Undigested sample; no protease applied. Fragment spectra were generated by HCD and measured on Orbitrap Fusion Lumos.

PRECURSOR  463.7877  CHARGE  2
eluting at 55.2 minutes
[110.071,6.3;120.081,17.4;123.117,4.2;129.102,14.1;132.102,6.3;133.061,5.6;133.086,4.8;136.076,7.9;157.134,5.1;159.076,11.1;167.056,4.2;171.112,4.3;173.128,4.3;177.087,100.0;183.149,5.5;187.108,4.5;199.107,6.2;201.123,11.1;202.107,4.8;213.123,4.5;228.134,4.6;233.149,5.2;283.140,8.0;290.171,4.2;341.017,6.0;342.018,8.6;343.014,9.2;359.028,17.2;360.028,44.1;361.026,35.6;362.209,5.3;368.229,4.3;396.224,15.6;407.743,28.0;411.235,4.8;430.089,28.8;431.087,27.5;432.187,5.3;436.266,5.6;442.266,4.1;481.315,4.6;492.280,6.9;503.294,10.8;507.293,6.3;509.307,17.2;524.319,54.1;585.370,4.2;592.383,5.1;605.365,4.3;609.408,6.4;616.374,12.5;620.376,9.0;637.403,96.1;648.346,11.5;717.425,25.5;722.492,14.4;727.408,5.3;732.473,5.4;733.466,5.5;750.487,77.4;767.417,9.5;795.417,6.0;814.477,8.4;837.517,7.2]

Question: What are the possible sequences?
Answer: KPANLLISA
How sure: 0.99

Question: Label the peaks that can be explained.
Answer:
ion	m/z
y2	177.087
y3	290.171
b4	411.235
b5	524.319
b6	637.403
b7	750.487
b8	837.517
y2-H2O	159.076
b5-NH3	507.293
b6-NH3	620.376
b7-H2O	732.473
b7-NH3	733.466
a6	609.408
a7	722.492
int(IS-CO)	173.128
int(IS)	201.123
int(NL)	228.134
int(PAN)	283.140
int(PANL)	396.224
int(PANLL)	509.307

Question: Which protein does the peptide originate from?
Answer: Cyclin-dependent kinase 20 (CDK20, Q8IZL9), residues 129 to 137.